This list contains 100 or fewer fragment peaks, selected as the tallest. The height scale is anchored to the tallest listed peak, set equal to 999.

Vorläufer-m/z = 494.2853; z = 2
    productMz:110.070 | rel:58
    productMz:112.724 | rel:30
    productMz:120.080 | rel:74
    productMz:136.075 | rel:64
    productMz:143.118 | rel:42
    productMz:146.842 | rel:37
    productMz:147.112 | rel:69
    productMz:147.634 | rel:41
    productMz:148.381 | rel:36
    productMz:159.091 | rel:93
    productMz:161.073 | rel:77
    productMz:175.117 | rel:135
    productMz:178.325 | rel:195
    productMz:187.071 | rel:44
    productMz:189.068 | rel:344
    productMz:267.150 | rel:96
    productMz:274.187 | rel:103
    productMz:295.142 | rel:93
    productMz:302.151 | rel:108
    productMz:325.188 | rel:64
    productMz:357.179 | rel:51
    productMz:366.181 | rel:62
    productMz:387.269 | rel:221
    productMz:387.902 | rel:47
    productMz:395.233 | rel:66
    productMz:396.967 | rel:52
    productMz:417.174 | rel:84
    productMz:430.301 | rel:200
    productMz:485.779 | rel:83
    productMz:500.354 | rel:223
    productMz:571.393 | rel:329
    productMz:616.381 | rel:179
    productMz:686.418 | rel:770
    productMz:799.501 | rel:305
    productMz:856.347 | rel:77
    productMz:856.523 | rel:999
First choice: MGLDALLVR
ID confidence: very high
Precursor error: -2.3 ppm
Backbone bonds with an ion: 8 of 8
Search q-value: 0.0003
Measured neutral mass: 986.556 Da
Residues the ladder does not order: none
Interpreted peaks:
* 161.073 = a2
* 175.117 = y1
* 187.071 = int. DA
* 189.068 = b2
* 274.187 = y2
* 302.151 = b3
* 387.269 = y3
* 417.174 = b4
* 500.354 = y4
* 571.393 = y5
* 686.418 = y6
* 799.501 = y7
* 856.523 = y8

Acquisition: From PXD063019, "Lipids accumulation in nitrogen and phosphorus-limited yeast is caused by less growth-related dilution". Species listed for the study: Yarrowia lipolytica and Rhodotorula toruloides. Sample details: strain: IFO0880; material: cells; method: label-free data-dependent acquisition, Orbitrap Fusion Lumos. The proteins underwent trypsin digestion. Fragmentation type: HCD.